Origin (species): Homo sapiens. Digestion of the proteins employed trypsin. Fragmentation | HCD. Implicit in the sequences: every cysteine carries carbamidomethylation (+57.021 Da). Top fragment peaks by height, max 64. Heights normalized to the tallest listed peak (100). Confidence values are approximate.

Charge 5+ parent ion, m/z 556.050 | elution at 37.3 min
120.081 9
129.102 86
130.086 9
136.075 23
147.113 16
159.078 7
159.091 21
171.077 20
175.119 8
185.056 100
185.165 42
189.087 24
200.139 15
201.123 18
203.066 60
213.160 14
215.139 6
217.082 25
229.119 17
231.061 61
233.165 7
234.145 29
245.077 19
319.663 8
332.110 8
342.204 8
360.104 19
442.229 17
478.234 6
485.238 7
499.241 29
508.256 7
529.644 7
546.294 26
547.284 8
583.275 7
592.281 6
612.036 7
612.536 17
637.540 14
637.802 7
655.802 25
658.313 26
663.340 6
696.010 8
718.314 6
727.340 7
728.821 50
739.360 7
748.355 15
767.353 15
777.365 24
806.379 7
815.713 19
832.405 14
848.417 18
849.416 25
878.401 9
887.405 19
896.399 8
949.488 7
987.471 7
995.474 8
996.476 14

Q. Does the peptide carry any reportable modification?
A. Yes. To report: oxidation on M19.

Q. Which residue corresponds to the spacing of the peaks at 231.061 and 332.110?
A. The separation is 101.049, consistent with threonine (T) at residue mass 101.048.

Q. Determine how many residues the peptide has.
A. 23 residues in total.

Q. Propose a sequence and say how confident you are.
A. DDTDDEIAKYDGKWEVEEM[Oxidation]KESK, probability 0.99

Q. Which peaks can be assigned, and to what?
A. y1-H2O at 129.10; y1-NH3 at 130.09; imm. Y at 136.08; y1 at 147.11; imm. W at 159.09; a2 at 203.07; b2 at 231.06; y2 at 234.15; y5++ at 319.66; b3 at 332.11; int(DDE) at 360.10; y12+++ at 499.24; y10++ at 655.80; y16+++ at 658.31; y17+++ at 696.01; y12-H2O++ at 739.36; y12++ at 748.36; y6 at 767.35; y19+++ at 777.37; y20+++ at 815.71; y7-CH4SO at 832.41; y7-H2O at 878.40; y14++ at 887.41; y7 at 896.40; y8 at 995.47

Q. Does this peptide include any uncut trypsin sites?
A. The sequence shows 3: after K9, K13 and K20.